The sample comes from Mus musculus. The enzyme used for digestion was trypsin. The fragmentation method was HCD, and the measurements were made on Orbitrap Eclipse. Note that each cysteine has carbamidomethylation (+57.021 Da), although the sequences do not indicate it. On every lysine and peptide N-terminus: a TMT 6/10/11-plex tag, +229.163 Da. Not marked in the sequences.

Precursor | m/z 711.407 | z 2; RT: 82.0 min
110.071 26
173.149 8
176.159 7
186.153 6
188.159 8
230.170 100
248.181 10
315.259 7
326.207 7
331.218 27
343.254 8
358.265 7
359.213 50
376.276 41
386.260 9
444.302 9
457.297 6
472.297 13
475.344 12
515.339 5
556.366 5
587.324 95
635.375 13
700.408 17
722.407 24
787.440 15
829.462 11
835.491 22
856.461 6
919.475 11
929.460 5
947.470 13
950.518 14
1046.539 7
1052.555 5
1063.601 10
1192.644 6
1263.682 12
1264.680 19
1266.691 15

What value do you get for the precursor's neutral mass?
1420.799 Da. Working: subtract the proton mass 1.00728 from the m/z, then multiply by 2.

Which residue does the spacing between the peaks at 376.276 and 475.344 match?
Peak-to-peak difference 99.068; matches valine (V), residue mass 99.068.

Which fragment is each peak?
  376.276 y1+ +K
  475.344 y2+ +V
  635.375 y3+ +C
  722.407 y4+ +S
  835.491 y5+ +I
  950.518 y6+ +D
  1063.601 y7+ +I
  359.213 b1+ +E
  472.297 b2+ +I
  587.324 b3+ +D
  700.408 b4+ +I
  787.440 b5+ +S
  947.470 b6+ +C
  1046.539 b7+ +V
  358.265 y1-H2O+
  929.460 b6-H2O+
  331.218 a1+
  444.302 a2+
  919.475 a6+
  230.170 whole tag

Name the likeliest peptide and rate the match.
  EIDISCVK 0.99

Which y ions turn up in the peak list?
y1, y2, y3, y4, y5, y6 and y7.

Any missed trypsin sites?
None present.

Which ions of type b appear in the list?
b1, b2, b3, b4, b5, b6 and b7.

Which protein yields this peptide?
Ephrin type-B receptor 2 (Ephb2, P54763), residues 615 to 622.